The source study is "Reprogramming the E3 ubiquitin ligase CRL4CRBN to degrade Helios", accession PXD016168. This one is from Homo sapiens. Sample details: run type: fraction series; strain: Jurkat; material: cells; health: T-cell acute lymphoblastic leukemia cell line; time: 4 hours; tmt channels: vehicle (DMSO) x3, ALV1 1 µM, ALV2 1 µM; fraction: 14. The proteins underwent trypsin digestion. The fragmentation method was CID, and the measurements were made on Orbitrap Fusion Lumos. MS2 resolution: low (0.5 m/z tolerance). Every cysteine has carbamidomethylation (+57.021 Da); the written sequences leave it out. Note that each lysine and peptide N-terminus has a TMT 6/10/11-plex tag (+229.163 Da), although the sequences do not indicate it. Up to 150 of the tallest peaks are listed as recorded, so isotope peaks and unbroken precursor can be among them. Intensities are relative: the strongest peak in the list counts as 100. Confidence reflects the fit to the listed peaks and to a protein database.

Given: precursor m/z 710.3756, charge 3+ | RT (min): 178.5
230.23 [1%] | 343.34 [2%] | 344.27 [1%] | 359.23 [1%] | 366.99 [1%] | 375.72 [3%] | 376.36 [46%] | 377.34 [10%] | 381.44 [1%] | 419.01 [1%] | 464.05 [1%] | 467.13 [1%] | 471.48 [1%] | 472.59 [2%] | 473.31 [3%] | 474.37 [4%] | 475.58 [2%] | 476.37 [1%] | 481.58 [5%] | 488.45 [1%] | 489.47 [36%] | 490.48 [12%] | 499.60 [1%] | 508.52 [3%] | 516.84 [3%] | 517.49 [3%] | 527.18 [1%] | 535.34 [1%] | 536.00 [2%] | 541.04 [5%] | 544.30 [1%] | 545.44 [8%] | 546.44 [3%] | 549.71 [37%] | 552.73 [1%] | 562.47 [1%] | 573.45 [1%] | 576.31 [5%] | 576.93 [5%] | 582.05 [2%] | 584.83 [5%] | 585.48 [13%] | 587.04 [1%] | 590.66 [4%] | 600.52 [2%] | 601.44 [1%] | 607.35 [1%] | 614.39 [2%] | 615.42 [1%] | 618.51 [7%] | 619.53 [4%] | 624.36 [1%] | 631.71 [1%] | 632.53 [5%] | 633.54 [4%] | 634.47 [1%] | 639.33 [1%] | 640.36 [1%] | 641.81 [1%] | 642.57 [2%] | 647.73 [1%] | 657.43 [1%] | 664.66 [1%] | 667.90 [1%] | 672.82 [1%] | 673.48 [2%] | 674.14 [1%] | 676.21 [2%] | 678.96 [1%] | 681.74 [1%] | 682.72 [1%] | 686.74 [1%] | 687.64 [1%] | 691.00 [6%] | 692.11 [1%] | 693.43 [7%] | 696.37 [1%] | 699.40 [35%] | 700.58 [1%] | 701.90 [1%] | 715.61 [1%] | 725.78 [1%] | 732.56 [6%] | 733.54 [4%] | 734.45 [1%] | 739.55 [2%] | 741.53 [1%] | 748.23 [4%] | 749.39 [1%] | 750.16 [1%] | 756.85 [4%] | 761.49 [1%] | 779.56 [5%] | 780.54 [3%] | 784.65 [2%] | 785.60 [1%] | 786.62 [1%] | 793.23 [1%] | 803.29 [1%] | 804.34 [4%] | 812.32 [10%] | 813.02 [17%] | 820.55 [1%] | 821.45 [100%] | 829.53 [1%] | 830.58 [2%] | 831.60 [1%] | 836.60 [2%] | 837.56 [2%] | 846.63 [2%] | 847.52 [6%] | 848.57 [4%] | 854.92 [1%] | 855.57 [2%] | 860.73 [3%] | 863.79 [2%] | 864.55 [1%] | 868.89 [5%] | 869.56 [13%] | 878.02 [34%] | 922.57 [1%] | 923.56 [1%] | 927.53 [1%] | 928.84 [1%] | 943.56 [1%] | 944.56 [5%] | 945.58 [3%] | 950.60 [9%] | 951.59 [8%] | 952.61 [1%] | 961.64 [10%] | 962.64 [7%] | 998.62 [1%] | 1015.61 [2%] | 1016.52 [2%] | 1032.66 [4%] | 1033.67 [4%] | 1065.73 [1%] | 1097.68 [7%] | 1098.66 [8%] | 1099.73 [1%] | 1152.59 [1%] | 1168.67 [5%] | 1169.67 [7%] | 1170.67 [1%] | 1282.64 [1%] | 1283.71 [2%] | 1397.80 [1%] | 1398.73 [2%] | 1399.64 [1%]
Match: IMASFGNFANDNEIK
Confidence: secure, 99%
Monoisotopic mass: 2128.1029 Da
Intensity explained: 44%
From protein: Huntingtin (HTT, P42858)
Observed mass: 2128.105 Da
Annotation:
376.36: y(1)
489.47: y(2)
618.51: y(3)
732.56: y(4)
847.52: y(5)
961.64: y(6)
1032.66: y(7)
516.84: y(7)(2+)
474.37: b(2)
545.44: b(3)
632.53: b(4)
779.56: b(5)
836.60: b(6)
950.60: b(7)
1097.68: b(8)
549.71: b(8)(2+)
1168.67: b(9)
699.40: b(11)(2+)
600.52: y(3)-18
830.58: y(5)-17
944.56: y(6)-17
1015.61: y(7)-17
812.32: b(13)-18(2+)
377.34: y(1)+i
490.48: y(2)+i
546.44: b(3)+i
601.44: y(3)-18+i
733.54: y(4)+i
831.60: y(5)-17+i
848.57: y(5)+i
945.58: y(6)-17+i
962.64: y(6)+i
1016.52: y(7)-17+i